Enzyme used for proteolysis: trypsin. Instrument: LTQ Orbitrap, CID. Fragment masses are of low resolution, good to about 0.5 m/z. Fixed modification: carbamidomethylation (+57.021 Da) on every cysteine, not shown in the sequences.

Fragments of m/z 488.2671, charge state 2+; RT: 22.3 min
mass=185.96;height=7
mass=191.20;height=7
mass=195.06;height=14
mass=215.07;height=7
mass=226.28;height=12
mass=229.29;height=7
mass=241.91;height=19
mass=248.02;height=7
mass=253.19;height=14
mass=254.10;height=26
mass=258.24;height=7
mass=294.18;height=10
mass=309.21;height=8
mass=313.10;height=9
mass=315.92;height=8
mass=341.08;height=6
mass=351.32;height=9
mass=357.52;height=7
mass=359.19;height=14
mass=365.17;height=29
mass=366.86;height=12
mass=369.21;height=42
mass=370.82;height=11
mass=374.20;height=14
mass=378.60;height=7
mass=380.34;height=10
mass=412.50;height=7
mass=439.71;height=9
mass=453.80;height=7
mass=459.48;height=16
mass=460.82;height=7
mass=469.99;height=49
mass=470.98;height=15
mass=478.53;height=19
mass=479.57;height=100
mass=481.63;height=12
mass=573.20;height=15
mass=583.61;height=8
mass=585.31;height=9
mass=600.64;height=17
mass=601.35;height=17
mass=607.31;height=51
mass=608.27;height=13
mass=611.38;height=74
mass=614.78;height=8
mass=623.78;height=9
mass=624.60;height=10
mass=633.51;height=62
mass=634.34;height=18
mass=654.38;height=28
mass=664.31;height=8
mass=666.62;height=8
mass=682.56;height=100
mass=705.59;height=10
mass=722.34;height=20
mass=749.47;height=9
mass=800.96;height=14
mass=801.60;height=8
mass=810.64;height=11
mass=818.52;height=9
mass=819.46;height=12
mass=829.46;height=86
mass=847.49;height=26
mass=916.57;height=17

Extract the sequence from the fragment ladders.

Since the precursor at m/z 488.2671 has charge 2+, its neutral mass is 974.520 Da.

From the C-terminus, the y series, with water plus one proton (19.018) as its origin:
y2 294.18: +275.16 = possibly C(+57.02) + D, or F + K/Q, or K/Q + M(+15.99)
y3 365.17: +70.99 = A
y5 607.31: +242.14 = possibly E + L/I, or K/Q + N
y6 722.34: +115.03 = D
y7 819.46: +97.12 = P
Going from the last y ion to the whole peptide (MH+): 156.07 = R

Stepping through the b ions from the N-terminus, beginning from a proton (1.007):
b2 254.10: +253.09 = possibly P + R
b3 369.21: +115.11 = D
b5 611.38: +242.17 = possibly E + L/I, or K/Q + N
b7 829.46: +218.08 = possibly A + F, or A + M(+15.99), or M + S
Step from the final b ion to the whole peptide (MH+ - H2O): 128.06 = K/Q

Across the two ladders, b 829.46 to the complement of y 294.18: 147.11 = F

The steps fix RPD<242.17>AF(K/Q), where a mass stands for residues that they leave open.

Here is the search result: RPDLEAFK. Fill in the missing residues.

Gap 242.17 -> LE (242.127)
Its calculated mass is 974.519 Da, and the precursor gives 974.520.

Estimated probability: 99%
Assignments: 479.57 precursor-H2O^2 | 829.46 b7 | 611.38 b5 | 607.31 y5 | 369.21 b3 | 365.17 y3 | 654.38 a6 | 254.10 b2 | 722.34 y6 | 608.27 y5 13C | 819.46 y7 | 294.18 y2 | 664.31 b6-H2O | 341.08 a3